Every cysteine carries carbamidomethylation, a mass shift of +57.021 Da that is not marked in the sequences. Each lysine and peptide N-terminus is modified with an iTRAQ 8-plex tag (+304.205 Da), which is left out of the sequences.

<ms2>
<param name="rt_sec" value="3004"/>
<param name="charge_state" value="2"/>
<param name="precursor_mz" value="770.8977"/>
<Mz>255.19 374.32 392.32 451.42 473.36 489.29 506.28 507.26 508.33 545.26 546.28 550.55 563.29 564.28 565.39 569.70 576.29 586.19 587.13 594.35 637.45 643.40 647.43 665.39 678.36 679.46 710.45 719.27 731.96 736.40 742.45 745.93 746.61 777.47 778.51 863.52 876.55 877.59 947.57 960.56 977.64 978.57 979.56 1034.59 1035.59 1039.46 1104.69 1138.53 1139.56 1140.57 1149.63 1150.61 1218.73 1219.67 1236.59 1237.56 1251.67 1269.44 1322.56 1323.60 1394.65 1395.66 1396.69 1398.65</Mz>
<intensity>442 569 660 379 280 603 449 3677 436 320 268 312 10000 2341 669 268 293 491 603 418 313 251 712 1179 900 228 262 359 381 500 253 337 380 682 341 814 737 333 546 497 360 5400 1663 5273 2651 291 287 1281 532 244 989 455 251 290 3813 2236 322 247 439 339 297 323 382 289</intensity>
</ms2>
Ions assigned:
563.29: y5
978.57: b7
1034.59: y10
507.26: b2
1035.59: b8
564.28: y5 13C
979.56: b7 13C
665.39: b4
1149.63: y11
678.36: y6
863.52: b6
876.55: y8
647.43: b4-H2O
777.47: y7
392.32: b1
947.57: y9
736.40: a5
960.56: b7-H2O
1150.61: y11 13C
506.28: y4
255.19: y2-NH3
508.33: b2 13C
594.35: b3
778.51: y7 13C
877.59: y8 13C
1251.67: b10-H2O
545.26: y5-H2O
637.45: a4
576.29: b3-H2O
1104.69: b9-H2O
679.46: y6 13C
ID: SDSAVVDGSFPR
Reliability: 99%
Mods: only the fixed ones
Elemental formula: C59[13C]7H105N18[15N]O23
Calculated mass: 1539.7836 Da
Mass error: -1.8 ppm
Matched intensity: 71%
Observed mass: 1539.781 Da
Order taken from the database: S9-R12

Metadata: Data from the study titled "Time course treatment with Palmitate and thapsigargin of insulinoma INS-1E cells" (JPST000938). Derived from Rattus rattus. Recorded for this sample: material: INS-1E insulinoma cells; strain: INS-1E. The sample was digested using trypsin. MS2 spectra: CID, acquired on LTQ Orbitrap Velos. Fragment masses are of low resolution, good to about 0.5 m/z.